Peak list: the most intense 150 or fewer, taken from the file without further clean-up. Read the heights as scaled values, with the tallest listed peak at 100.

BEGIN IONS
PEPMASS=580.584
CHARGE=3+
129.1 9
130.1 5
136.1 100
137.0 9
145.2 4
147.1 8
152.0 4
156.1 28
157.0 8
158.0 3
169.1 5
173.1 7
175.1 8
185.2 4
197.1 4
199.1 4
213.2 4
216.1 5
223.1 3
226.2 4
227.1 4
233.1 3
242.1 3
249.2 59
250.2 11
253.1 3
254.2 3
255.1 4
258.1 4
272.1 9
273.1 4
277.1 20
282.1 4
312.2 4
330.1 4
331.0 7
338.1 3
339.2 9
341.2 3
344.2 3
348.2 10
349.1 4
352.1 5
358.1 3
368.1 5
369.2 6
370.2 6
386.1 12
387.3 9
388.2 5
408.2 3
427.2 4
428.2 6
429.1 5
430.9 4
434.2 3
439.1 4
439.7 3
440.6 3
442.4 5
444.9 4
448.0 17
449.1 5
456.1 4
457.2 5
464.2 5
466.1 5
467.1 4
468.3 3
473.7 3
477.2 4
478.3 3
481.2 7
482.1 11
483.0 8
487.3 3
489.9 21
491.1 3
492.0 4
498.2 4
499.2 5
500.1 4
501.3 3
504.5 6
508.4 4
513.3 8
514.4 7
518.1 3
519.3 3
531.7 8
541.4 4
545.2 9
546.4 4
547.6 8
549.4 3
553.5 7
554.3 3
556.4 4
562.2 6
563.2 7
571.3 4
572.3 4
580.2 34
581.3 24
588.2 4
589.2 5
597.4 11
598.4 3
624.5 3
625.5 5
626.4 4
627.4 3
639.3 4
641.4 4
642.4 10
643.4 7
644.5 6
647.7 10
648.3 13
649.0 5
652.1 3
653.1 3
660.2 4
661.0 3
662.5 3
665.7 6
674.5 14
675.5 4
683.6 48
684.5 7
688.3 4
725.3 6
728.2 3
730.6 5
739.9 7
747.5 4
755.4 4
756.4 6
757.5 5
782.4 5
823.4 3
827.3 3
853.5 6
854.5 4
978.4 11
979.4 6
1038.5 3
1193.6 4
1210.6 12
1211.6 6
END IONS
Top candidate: YLATS[Phospho]QPRPDSSGSGH (0.30) / YLATSQPRPDS[Phospho]SGSGH (0.20) / YLATSQPRPDSSGS[Phospho]GH (0.20) / YLATSQPRPDSS[Phospho]GSGH (0.15)
Taxon: Mus musculus
Labelled peaks (best match): 136.1 Y immonium, 249.2 a2, 683.6 y14-H3PO4^2 or b12-H2O^2, 156.1 y1, 277.1 b2, 978.4 y10-H2O, 597.4 y12-H3PO4^2, 647.7 y13-H3PO4^2, 348.2 b3, 339.2 y4-H2O, 979.4 y10-H2O 13C

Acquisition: The origin of the sample is Mus musculus. The measurements were made on Orbitrap Fusion Lumos. Low-resolution MS/MS; allow 0.5 m/z on fragment masses.